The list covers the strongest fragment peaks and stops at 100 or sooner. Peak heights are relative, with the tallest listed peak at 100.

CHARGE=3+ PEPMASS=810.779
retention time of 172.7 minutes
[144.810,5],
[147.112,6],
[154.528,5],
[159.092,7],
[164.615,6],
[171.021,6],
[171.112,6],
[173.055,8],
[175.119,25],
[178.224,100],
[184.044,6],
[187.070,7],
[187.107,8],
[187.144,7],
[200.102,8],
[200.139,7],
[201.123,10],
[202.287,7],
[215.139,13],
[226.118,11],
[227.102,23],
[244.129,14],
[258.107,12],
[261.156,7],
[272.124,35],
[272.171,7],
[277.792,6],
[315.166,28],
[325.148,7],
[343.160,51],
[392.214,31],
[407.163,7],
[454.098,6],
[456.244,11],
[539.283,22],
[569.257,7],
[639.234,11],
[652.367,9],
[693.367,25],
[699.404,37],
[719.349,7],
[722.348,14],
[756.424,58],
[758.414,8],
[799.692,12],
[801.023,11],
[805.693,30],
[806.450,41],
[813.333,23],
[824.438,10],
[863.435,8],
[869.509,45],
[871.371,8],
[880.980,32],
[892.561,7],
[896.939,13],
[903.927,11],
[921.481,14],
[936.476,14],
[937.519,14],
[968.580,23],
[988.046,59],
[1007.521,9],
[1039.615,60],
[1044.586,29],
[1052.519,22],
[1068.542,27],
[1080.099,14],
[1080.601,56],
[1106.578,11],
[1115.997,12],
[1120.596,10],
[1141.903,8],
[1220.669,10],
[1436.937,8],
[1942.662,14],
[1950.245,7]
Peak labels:
147.112  y1
392.214  y4
699.404  y7
756.424  y8
869.509  y9
968.580  y10
1039.615  y11
824.438  y16^2
880.980  y17^2
937.519  y18^2
988.046  y19^2
1044.586  y20^2
1080.099  y21^2
173.055  b2
272.124  b3
343.160  b4
456.244  b5
758.414  y15-17^2
325.148  b4-18
539.283  b6-18
652.367  b7-18
244.129  a3
315.166  a4
171.112  internal VA
187.144  internal LT-28
201.123  internal LS
215.139  internal LT
Ranking:
#1 N[Deamidated]GVALTILDQDHIAVLGPPLSASK [98%]
Monoisotopic mass: 2429.3166 Da | Explained intensity: 47% | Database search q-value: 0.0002 | Species: Mus musculus

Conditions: Organism of origin: Mus musculus. The proteins had been digested by trypsin. The data were collected using HCD fragmentation.